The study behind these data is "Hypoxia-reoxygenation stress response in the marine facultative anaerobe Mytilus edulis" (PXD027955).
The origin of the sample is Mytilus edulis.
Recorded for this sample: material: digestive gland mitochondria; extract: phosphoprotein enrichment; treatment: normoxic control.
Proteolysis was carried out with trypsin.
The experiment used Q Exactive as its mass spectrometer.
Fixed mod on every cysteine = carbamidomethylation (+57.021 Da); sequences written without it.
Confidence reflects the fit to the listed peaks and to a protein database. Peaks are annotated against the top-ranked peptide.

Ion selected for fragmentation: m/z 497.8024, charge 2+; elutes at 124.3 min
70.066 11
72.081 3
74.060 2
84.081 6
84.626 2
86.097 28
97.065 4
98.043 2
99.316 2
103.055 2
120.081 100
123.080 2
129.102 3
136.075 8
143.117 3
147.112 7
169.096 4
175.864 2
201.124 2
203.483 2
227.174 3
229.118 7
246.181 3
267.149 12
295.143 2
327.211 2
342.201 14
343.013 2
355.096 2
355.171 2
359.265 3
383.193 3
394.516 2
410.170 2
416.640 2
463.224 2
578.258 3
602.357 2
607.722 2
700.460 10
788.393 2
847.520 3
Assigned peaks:
147.112 y1 +K
246.181 y2 +V
359.265 y3 +L
700.460 y6 +DIL
847.520 y7 +F
295.143 b2 +FF
410.170 b3 +D
129.102 y1-H2O
267.149 a2
201.124 DI-CO internal
227.174 IL internal
229.118 DI internal
342.201 DIL internal
72.081 Imm-V
84.081 Imm-K-NH3
86.097 Imm-L/I
120.081 Imm-F
ID: FFDILLVK
Certainty: high
Elemental formula: C51H79N9O11
Theoretical neutral mass: 993.5899 Da
Bond coverage: 6 of 7
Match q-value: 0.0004
Source protein: PDCD6 (MEDL_6868, A0A8S3Q8U1)
Residues: 155-162
Species: Mytilus edulis